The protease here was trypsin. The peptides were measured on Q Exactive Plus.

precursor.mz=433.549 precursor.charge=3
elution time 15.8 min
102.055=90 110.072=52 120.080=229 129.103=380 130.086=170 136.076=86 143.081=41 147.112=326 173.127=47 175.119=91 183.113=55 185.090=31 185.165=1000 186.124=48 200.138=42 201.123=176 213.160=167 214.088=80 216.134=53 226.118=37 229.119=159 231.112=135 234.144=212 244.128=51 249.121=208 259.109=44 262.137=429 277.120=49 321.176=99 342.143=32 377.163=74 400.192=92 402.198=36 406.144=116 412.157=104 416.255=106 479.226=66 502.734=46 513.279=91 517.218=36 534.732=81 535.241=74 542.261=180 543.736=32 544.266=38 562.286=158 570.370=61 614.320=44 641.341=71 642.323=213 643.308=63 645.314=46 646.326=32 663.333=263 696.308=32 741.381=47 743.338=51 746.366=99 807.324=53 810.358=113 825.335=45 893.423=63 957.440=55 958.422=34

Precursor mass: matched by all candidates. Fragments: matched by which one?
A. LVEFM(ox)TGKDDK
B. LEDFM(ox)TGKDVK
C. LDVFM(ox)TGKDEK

A
The number of matched b and y ions is 10 for A, 1 for B and 2 for C.

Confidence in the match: 99%
Interpreted peaks:
185.165	a2
262.137	y2
129.103	y1-H2O
147.112	y1
663.333	y6
120.080	F immonium
249.121	int(EF-CO)
201.123	int(VE-CO)
130.086	y1-NH3
213.160	b2
229.119	int(VE)
562.286	y5
810.358	y7
746.366	y7-CH4SO
102.055	E immonium
534.732	y9-H2O 2+
377.163	y3
479.226	y8 2+
957.440	y8
244.128	y2-H2O
277.120	int(EF)
186.124	int(GK)
645.314	y6-H2O
259.109	int(EF-H2O)
544.266	y5-H2O
402.198	int(TGKD)
543.736	y9 2+